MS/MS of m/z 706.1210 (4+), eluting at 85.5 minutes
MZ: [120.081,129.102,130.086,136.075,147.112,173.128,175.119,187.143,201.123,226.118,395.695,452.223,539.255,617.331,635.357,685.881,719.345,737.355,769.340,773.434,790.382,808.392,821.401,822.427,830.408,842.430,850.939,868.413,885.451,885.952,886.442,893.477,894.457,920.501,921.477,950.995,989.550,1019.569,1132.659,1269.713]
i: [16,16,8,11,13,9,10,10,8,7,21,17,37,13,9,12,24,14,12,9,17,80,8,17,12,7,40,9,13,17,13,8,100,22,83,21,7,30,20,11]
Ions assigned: 147.112 y1 | 617.331 y5 | 773.434 y6 | 920.501 y7 | 1019.569 y8 | 1132.659 y9 | 1269.713 y10 | 635.357 y10^2 | 685.881 y11^2 | 822.427 y14^2 | 850.939 y15^2 | 894.457 y16^2 | 950.995 y17^2 | 452.223 b4 | 539.255 b5 | 737.355 b7 | 808.392 b8 | 921.477 b9 | 129.102 y1-18 | 130.086 y1-17 | 842.430 y15-17^2 | 885.451 y16-18^2 | 885.952 y16-17^2 | 226.118 b2-18 | 719.345 b7-18 | 790.382 b8-18 | 395.695 b8-18^2 | 893.477 a9 | 173.128 internal IS-28 | 201.123 internal IS | 120.081 imm. F
Best match: [+43.0058]-TVAHSPTALISGGTDTHLVFRPLMEK
Assignment confidence: very high
Error: -1.5 ppm | Cleavages seen: 16 of 25 | From protein: U3 small nucleolar RNA-associated protein 4 homolog (UTP4, Q969X6) | Observed mass: 2820.455 Da

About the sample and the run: Organism: Homo sapiens. Recorded for this sample: run type: fraction series; strain: HEK293; material: cells; dose: 1 mg peptide; fraction: 04. Peptides were generated by digestion with trypsin. Precursor fragmentation: HCD.